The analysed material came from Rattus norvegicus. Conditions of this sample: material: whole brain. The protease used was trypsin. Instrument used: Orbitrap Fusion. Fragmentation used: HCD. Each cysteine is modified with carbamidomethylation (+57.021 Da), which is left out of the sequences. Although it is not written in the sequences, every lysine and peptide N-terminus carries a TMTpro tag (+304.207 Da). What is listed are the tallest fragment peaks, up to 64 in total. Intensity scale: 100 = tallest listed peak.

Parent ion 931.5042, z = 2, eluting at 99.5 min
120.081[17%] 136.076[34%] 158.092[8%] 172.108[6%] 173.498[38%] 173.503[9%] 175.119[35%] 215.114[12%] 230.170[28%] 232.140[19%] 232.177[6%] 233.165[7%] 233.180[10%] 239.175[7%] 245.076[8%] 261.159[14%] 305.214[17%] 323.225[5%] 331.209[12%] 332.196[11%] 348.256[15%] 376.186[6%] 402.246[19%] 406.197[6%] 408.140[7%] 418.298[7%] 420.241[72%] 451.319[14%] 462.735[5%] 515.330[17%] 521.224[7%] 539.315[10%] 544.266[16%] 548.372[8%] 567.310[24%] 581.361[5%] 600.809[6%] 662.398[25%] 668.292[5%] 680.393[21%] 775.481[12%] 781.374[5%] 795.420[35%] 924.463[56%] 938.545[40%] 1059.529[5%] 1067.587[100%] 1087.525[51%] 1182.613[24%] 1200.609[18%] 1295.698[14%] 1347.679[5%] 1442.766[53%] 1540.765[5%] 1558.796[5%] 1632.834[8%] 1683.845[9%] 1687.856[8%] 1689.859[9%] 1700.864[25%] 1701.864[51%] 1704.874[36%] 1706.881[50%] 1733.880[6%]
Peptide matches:
1. DFLDEYIFLAVGR (prob. 99%)
Mods: only the fixed ones
Elemental formula: C82[13C]7H133N17[15N]2O24
Error: -0.4 ppm
Explained intensity: 67%
Cleavages seen: 12 of 12
Measured neutral mass: 1860.994 Da
Identified fragments:
120.081[17%](immonium F) 136.076[34%](immonium Y) 158.092[8%](y1-17) 172.108[6%](?) 173.498[38%](?) 173.503[9%](?) 175.119[35%](y1) 215.114[12%](y2-17) 230.170[28%](?) 232.140[19%](y2) 232.177[6%](?) 233.165[7%](int. FL-28) 233.180[10%](?) 239.175[7%](?) 245.076[8%](int. DE) 261.159[14%](int. FL) 305.214[17%](whole tag) 323.225[5%](?) 331.209[12%](y3) 332.196[11%](int. FLA) 348.256[15%](?) 376.186[6%](int. FLD) 402.246[19%](y4) 406.197[6%](int. EYI) 408.140[7%](int. DEY) 418.298[7%](?) 420.241[72%](b1) 451.319[14%](?) 462.735[5%](?) 515.330[17%](y5) 521.224[7%](int. LDEY) 539.315[10%](a2) 544.266[16%](?) 548.372[8%](?) 567.310[24%](b2) 581.361[5%](?) 600.809[6%](?) 662.398[25%](y6) 668.292[5%](?) 680.393[21%](b3) 775.481[12%](y7) 781.374[5%](?) 795.420[35%](b4) 924.463[56%](b5) 938.545[40%](y8) 1059.529[5%](a6) 1067.587[100%](y9) 1087.525[51%](b6) 1182.613[24%](y10) 1200.609[18%](b7) 1295.698[14%](y11) 1347.679[5%](b8) 1442.766[53%](y12) 1540.765[5%](?) 1558.796[5%](?) 1632.834[8%](?) 1683.845[9%](?) 1687.856[8%](?) 1689.859[9%](?) 1700.864[25%](?) 1701.864[51%](?) 1704.874[36%](?) 1706.881[50%](?) 1733.880[6%](?)